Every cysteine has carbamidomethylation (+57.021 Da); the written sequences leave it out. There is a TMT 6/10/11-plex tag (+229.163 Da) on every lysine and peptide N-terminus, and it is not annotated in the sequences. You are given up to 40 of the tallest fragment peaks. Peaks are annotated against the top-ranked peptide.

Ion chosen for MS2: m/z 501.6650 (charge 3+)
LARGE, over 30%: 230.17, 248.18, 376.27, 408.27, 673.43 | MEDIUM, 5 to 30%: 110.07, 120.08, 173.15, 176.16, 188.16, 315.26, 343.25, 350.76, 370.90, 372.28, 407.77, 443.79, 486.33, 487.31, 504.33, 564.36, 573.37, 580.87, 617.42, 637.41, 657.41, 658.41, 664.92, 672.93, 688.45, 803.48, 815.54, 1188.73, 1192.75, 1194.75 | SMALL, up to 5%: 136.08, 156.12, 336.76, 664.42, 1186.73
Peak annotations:
  376.27 y1
  504.33 y2
  617.42 y3
  688.45 y4
  803.48 y5
  580.87 y6^2
  343.25 b1
  350.76 b2^2
  815.54 b3
  408.27 b3^2
  443.79 b4^2
  564.36 b6^2
  487.31 y2-17
  315.26 a1
  657.41 int. KDAL
  230.17 tag ion
Leading candidate: LKDALQK (prob. 99%)
Modifications: only the fixed ones; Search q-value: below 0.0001; Neutral mass: 1501.973 Da; Order not fixed by the main ion series: none

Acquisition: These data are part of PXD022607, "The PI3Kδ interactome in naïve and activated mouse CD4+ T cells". The sample was prepared from Mus musculus. Sample details: material: CD4+ T cell blasts; extract: streptavidin affinity purification; mixed: p110δ-AviTag vs control pull-down, unstimulated vs TCR-stimulated. The sample was digested using trypsin. Precursors were fragmented using HCD; instrument: Q Exactive Plus.